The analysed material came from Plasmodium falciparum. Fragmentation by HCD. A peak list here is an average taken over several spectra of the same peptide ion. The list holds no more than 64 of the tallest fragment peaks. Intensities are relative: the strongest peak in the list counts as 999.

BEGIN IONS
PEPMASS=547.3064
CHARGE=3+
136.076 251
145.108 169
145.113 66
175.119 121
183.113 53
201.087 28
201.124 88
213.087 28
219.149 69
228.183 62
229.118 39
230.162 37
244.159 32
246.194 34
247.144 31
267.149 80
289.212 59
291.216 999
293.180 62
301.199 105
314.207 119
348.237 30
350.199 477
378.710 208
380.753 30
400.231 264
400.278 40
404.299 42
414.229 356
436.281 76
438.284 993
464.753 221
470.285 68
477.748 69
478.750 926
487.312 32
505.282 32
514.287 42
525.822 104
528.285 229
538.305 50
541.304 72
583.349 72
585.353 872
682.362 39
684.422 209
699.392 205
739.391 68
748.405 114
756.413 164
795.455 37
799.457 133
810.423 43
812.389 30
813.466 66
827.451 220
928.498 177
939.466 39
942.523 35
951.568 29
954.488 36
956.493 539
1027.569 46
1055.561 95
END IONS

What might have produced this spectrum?
[+144.1021]-VRSPDGAEVFFK[+144.1021]
Posterior probability: 0.99

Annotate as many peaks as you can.
145.108  intact tag
201.087  int AE
201.124  int EV-CO
213.087  int PD
219.149  int VF-CO
229.118  int EV
244.159  b3^2+
247.144  int VF
291.216  y1
293.180  y3^2+
350.199  b5^2+
378.710  b6^2+
400.278  b2
414.229  b7^2+
438.284  y2
470.285  b3-NH3
478.750  b8^2+
487.312  b3
528.285  b9^2+
541.304  parent-H2O^3+
585.353  y3
682.362  b5-NH3
684.422  y4
699.392  b5
739.391  b6-NH3
756.413  b6
795.455  y5-H2O
799.457  a7
810.423  b7-NH3
813.466  y5
827.451  b7
928.498  a8
939.466  b8-NH3
956.493  b8
1027.569  a9
1055.561  b9

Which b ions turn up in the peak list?
b2, b3, b5, b6, b7, b8 and b9.

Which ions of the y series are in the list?
y1, y2, y3, y4 and y5.

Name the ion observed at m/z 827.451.
m/z 827.451, ion b7, the first 7 residues (VRSPDGA), charge 1+.